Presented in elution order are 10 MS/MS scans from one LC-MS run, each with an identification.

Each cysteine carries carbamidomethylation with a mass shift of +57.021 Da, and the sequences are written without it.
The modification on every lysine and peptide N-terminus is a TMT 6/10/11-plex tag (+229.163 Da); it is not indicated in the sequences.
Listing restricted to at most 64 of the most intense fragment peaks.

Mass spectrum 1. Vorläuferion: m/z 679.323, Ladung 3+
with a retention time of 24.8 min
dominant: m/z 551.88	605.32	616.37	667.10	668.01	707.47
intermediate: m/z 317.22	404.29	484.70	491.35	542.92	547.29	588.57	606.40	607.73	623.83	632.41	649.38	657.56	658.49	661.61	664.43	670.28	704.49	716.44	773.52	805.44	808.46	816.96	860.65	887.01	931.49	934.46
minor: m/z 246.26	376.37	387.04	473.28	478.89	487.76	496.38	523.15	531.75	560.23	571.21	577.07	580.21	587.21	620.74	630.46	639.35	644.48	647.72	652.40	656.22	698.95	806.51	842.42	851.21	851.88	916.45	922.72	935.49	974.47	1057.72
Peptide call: MADPESNQETVNSSAAR
ID confidence: confident
Could also be: none
Molecular formula: C78[13C]4H135N24[15N]O33S
Share of listed intensity explained: 63%
Cleavages seen: 12 of 16
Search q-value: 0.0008
Neutral mass: 2034.947 Da
Stretches of unproven order: M1-D3, S6-N7
Annotated peaks:
mz,ion
317.22,y3
404.29,y4
491.35,y5
605.32,y6
704.49,y7
805.44,y8
934.46,y9
531.75,y10++
632.41,y12++
547.29,b3
644.48,b4
974.47,b7
551.88,b8++
616.37,b9++
667.10,b10++
716.44,b11++
816.96,b13++
860.65,b14++
931.49,b16++
473.28,y5-H2O
916.45,y9-H2O
842.42,b6-H2O
542.92,b8-H2O++
707.47,b11-H2O++
887.01,b15-H2O++
773.52,b12++ or b5
606.40,y6 M+1
806.51,y8 M+1
935.49,y9 M+1

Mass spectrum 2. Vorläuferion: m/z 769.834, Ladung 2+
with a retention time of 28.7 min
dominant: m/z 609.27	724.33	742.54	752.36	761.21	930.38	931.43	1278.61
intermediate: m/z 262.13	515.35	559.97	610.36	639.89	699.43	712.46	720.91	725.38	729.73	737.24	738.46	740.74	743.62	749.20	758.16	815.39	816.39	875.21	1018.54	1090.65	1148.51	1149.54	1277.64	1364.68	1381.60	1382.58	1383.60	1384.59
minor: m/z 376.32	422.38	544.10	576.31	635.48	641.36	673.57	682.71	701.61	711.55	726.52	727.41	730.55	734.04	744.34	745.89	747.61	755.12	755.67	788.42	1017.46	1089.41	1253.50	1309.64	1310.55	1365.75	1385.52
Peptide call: GYSYDDSMESR
ID confidence: confident
Could also be: none
Molecular formula: C61[13C]4H96N15[15N]O25S
Share of listed intensity explained: 37%
Cleavages seen: 7 of 10
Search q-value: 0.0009
Neutral mass: 1537.653 Da
Stretches of unproven order: G1-Y2, S3-D5
Annotated peaks:
mz,ion
262.13,y2
609.27,y5
724.33,y6
1089.41,y9
815.39,b5
930.38,b6
1017.46,b7
1148.51,b8
1277.64,b9
1364.68,b10
422.38,a2
761.21,precursor-H2O++
610.36,y5 M+1
725.38,y6 M+1
1365.75,b10 M+1

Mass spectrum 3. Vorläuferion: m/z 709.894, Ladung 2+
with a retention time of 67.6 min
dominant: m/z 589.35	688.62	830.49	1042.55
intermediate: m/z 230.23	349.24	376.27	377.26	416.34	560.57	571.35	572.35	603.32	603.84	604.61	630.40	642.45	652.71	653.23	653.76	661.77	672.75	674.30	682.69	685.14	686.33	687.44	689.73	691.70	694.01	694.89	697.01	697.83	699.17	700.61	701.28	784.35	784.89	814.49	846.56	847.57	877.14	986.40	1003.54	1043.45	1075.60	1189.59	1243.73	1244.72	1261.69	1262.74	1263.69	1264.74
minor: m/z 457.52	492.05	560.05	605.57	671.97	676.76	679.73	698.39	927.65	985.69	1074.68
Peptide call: FPDLTAELQR
ID confidence: fairly confident
Could also be: none
Molecular formula: C61[13C]4H104N15[15N]O19
Share of listed intensity explained: 33%
Cleavages seen: 4 of 9
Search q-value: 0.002
Neutral mass: 1417.773 Da
Stretches of unproven order: P2-D3, L4-E7, L8-Q9
Annotated peaks:
mz,ion
416.34,y3
830.49,y7
1042.55,y9
377.26,b1
589.35,b3
1003.54,b7
1244.72,b9
571.35,b3-H2O
349.24,a1
700.61,precursor-H2O++
1043.45,y9 M+1

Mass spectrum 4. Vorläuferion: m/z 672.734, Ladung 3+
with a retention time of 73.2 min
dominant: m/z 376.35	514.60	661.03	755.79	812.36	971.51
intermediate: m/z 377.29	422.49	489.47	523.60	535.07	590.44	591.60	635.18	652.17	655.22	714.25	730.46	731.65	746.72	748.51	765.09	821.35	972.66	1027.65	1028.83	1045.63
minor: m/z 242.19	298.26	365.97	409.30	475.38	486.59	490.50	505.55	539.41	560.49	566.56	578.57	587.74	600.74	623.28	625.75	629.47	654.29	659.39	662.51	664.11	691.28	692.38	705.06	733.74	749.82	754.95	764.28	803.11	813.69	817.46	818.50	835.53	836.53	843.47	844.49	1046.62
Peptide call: WTAAALQPLSGTTLK
ID confidence: confident
Could also be: none
Molecular formula: C87[13C]8H156N20[15N]2O25
Share of listed intensity explained: 55%
Cleavages seen: 10 of 14
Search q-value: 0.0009
Neutral mass: 2015.180 Da
Stretches of unproven order: W1-A4, G11-T12
Annotated peaks:
mz,ion
376.35,y1
489.47,y2
590.44,y3
748.51,y5
835.53,y6
1045.63,y8
523.60,y8++
659.39,b4
730.46,b5
843.47,b6
422.49,b6++
971.51,b7
535.07,b8++
591.60,b9++
635.18,b10++
714.25,b12++
821.35,b14++
817.46,y6-H2O
1027.65,y8-H2O
705.06,b12-H2O++
365.97,b5++ or y5-H2O++
377.29,y1 M+1
490.50,y2 M+1
731.65,b5 M+1
836.53,y6 M+1
844.49,b6 M+1
972.66,b7 M+1
1028.83,y8-H2O M+1
1046.62,y8 M+1

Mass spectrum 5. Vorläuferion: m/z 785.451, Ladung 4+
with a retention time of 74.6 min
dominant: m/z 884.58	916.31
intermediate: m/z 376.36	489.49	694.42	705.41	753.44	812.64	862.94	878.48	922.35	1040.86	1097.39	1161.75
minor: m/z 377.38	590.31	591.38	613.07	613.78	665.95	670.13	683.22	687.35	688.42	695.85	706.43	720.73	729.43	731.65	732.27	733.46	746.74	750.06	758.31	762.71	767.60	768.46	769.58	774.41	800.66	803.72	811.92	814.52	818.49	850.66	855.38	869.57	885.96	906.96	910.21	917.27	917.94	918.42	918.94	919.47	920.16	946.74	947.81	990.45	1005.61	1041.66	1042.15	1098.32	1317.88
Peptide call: LQESPAPEKGEVLGDALQLDTLK
ID confidence: confident
Could also be: none
Molecular formula: C131[13C]12H239N30[15N]3O44
Share of listed intensity explained: 24%
Cleavages seen: 10 of 22
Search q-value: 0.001
Neutral mass: 3137.775 Da
Stretches of unproven order: L1-S4, P5-A6, P7-V12, L13-G14, D15-A16, Q18-L19
Annotated peaks:
mz,ion
376.36,y1
489.49,y2
590.31,y3
705.41,y4
946.74,y6
687.35,b4
855.38,b6
862.94,b12++
947.81,b14++
1040.86,b16++
1097.39,b17++
767.60,b5-NH3
377.38,y1 M+1
591.38,y3 M+1
706.43,y4 M+1

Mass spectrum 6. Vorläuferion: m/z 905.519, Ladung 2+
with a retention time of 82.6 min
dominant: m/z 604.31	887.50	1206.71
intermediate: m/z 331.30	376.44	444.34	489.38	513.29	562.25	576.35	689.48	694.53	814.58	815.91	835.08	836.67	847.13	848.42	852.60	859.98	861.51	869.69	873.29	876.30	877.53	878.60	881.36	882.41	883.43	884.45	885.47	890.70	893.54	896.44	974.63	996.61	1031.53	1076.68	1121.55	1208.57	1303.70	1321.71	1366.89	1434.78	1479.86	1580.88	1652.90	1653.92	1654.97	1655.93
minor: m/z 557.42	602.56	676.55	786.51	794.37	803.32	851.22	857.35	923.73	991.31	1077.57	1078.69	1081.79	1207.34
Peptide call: TLCPLCFSILK
ID confidence: confident
Could also be: none
Molecular formula: C77[13C]8H142N16[15N]2O20S2
Share of listed intensity explained: 47%
Cleavages seen: 9 of 10
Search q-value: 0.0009
Neutral mass: 1809.023 Da
Stretches of unproven order: P4-L5
Annotated peaks:
mz,ion
376.44,y1
489.38,y2
602.56,y3
689.48,y4
836.67,y5
996.61,y6
1206.71,y8
1366.89,y9
1479.86,y10
331.30,b1
444.34,b2
604.31,b3
814.58,b5
974.63,b6
1121.55,b7
1208.57,b8
1321.71,b9
1434.78,b10
1303.70,b9-H2O
576.35,a3
786.51,a5
896.44,precursor-H2O++

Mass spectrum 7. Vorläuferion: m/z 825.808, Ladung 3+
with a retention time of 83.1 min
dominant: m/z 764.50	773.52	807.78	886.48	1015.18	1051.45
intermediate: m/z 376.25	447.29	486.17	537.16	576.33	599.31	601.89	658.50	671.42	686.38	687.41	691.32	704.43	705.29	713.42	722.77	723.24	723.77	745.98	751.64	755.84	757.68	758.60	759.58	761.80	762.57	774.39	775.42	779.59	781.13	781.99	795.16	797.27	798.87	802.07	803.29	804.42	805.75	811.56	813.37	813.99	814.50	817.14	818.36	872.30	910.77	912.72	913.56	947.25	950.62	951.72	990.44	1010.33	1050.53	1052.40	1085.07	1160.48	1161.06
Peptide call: DEKIEELETLLQEAK
ID confidence: confident
Could also be: none
Molecular formula: C101[13C]12H190N21[15N]3O36
Share of listed intensity explained: 37%
Cleavages seen: 8 of 14
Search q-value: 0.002
Neutral mass: 2474.402 Da
Stretches of unproven order: D1-E6
Annotated peaks:
mz,ion
376.25,y1
447.29,y2
576.33,y3
704.43,y4
601.89,b6++
658.50,b7++
722.77,b8++
773.52,b9++
886.48,b11++
950.62,b12++
1015.18,b13++
1050.53,b14++
686.38,y4-H2O
687.41,y4-NH3
913.56,y6-NH3
764.50,b9-H2O++
705.29,y4 M+1

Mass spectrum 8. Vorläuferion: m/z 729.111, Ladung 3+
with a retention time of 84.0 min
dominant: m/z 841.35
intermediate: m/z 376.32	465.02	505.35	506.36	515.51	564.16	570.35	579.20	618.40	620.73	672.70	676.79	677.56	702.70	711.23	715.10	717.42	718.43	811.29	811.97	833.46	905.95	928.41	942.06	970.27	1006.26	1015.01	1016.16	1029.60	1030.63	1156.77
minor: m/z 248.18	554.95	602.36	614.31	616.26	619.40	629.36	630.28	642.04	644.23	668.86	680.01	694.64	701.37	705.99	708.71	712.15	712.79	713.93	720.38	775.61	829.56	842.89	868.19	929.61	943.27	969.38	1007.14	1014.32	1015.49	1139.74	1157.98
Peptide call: LSALSQVTPLLTNIEK
ID confidence: confident
Could also be: none
Molecular formula: C93[13C]8H175N21[15N]2O29
Share of listed intensity explained: 49%
Cleavages seen: 11 of 15
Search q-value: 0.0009
Neutral mass: 2184.311 Da
Stretches of unproven order: L1-A3, T12-N13
Annotated peaks:
mz,ion
376.32,y1
505.35,y2
618.40,y3
833.46,y5
1156.77,y8
579.20,y8++
629.36,y9++
842.89,y13++
614.31,b4
701.37,b5
829.56,b6
1029.60,b8
515.51,b8++
564.16,b9++
676.79,b11++
841.35,b14++
905.95,b15++
1139.74,y8-NH3
554.95,b9-H2O++
775.61,b13-H2O++
620.73,b10++ or y9-H2O++
506.36,y2 M+1
619.40,y3 M+1
1030.63,b8 M+1

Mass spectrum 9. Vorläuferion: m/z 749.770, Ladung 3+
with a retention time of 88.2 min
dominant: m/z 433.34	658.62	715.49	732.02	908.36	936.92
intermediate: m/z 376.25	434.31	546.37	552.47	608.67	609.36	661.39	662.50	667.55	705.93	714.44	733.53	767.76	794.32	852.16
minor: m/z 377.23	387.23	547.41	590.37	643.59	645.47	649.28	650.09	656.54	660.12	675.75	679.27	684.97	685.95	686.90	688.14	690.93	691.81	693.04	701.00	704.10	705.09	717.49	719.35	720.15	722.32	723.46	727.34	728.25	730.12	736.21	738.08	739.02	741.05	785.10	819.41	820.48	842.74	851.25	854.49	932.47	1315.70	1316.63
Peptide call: EAVLDAQFLVLASDLGK
ID confidence: fairly confident
Could also be: none
Molecular formula: C97[13C]8H173N21[15N]2O30
Share of listed intensity explained: 53%
Cleavages seen: 8 of 16
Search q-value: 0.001
Neutral mass: 2246.288 Da
Stretches of unproven order: E1-F8, A12-S13
Annotated peaks:
mz,ion
376.25,y1
433.34,y2
546.37,y3
661.39,y4
819.41,y6
932.47,y7
552.47,b8++
608.67,b9++
1315.70,b10
658.62,b10++
908.36,b15++
936.92,b16++
705.93,b11-H2O++
842.74,b14-H2O++
794.32,b13++ or y13-H2O++
377.23,y1 M+1
434.31,y2 M+1
547.41,y3 M+1
1316.63,b10 M+1

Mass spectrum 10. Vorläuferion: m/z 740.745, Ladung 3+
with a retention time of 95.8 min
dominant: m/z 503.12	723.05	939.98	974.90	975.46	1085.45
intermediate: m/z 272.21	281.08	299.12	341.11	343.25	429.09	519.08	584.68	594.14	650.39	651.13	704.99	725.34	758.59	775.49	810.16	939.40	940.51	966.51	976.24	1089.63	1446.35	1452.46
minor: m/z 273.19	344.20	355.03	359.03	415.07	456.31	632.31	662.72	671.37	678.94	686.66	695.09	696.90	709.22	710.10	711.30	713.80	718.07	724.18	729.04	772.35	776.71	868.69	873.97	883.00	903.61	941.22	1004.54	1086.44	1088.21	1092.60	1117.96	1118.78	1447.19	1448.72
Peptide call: FGDAASLLLSLMTSQIAPR
ID confidence: fairly confident
Could also be: none
Molecular formula: C96[13C]4H167N24[15N]O29S
Share of listed intensity explained: 32%
Cleavages seen: 7 of 18
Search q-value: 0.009
Neutral mass: 2219.213 Da
Stretches of unproven order: F1-L8, L9-L11, S14-Q15, P18-R19
Annotated peaks:
mz,ion
272.21,y2
343.25,y3
456.31,y4
671.37,y6
772.35,y7
903.61,y8
1004.54,b8
1448.72,b12
725.34,b12++
775.49,b13++
883.00,b15++
939.98,b16++
975.46,b17++
594.14,b10-H2O++
650.39,b11-H2O++
810.16,b14-H2O++
873.97,b15-H2O++
966.51,b17-H2O++ or b17-NH3++

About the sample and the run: Sample from Mus musculus. CAPTURE2.0 biotin pull-down eluates digested on S-Trap micro columns, TMTsixplex labelled and pooled; nanoLC on ACQUITY BEH C18 column coupled to Orbitrap Eclipse Tribrid, LC-MS/MS. Sample details: strain: embryonic stem cells; material: cells; extract: CAPTURE2.0 biotin pull-down (biotinylated dCas9 with MIR-targeting sgRNAs). Proteins were cut into peptides with trypsin. Mass spectrometer Orbitrap Eclipse, fragmentation CID. Expect fragment mass errors of up to 0.5 m/z.